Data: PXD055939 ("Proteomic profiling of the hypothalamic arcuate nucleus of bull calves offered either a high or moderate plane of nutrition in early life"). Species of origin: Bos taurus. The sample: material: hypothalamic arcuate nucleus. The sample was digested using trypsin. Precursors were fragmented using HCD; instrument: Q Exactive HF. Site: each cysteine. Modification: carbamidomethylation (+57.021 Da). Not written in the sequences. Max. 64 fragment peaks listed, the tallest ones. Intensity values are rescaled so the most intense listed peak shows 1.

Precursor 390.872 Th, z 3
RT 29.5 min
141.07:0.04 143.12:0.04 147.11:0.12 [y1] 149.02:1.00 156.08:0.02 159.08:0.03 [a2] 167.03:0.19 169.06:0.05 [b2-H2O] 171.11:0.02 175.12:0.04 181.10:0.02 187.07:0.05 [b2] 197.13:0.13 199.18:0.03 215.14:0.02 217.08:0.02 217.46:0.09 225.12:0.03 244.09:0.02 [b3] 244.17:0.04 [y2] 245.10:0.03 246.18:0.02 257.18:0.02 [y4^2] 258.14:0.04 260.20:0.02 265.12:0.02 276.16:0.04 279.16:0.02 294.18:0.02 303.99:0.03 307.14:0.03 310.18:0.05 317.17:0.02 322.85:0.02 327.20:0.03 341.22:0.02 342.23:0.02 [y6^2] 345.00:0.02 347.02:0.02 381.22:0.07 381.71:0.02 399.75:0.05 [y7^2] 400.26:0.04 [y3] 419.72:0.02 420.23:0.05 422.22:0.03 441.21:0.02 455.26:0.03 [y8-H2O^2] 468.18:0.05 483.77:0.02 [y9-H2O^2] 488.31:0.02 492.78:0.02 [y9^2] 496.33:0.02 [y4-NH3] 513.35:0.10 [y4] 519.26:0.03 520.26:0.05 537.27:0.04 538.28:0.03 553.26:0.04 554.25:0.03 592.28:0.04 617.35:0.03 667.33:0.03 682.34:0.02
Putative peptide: EGGEDGILRPK
How sure: 90%
Chemical formula: C49H83N15O18
Monoisotopic mass: 1169.6041 Da
Intensity explained: 18%
Protein: Transforming growth factor beta receptor type 3 (TGFBR3, A0A3Q1M0W4)
Protein positions: 427-437
Taxon: Bos taurus
Observed mass: 1169.594 Da